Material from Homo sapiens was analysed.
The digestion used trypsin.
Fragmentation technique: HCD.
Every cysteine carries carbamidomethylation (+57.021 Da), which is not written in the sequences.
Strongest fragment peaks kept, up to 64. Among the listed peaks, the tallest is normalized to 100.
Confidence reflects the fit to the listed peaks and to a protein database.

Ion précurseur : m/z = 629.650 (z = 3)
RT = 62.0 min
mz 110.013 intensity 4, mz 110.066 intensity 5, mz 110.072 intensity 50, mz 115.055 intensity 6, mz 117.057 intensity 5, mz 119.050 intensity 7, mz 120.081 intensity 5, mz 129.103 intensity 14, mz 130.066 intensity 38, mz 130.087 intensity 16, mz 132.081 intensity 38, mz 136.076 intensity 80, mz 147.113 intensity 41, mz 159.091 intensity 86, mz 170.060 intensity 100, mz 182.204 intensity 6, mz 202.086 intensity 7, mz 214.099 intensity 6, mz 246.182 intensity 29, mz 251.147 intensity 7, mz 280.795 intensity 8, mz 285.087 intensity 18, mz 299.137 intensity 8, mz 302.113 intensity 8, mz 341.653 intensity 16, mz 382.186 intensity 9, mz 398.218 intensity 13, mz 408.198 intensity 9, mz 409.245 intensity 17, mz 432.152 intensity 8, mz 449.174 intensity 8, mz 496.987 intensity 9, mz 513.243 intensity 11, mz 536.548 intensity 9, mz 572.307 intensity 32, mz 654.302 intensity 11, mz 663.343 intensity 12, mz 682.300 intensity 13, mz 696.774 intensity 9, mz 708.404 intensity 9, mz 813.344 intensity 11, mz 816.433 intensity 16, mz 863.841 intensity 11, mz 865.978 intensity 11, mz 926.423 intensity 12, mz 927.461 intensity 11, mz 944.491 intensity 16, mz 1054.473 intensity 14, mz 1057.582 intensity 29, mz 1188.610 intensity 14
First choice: WDFIHMIQMLYYVK 99%
Modifications: none | Chemical formula: C92H131N19O20S2 | Calculated mass: 1885.9259 Da | Cleavages seen: 10 of 13 | Protein: Histamine N-methyltransferase (HNMT, P50135) | Organism: Homo sapiens | Stretches of unproven order: W1-D2, F3-I4, M9-L10
Fragment assignments:
  147.113 y1
  246.182 y2
  409.245 y3
  572.307 y4
  816.433 y6
  944.491 y7
  1057.582 y8
  1188.610 y9
  663.343 y10(2+)
  302.113 b2
  129.103 y1-18
  130.087 y1-17
  927.461 y7-17
  1054.473 b8-17
  398.218 int. FIH
  408.198 int. MLY
  513.243 int. DFIH
  110.072 imm. H
  120.081 imm. F
  136.076 imm. Y
  159.091 imm. W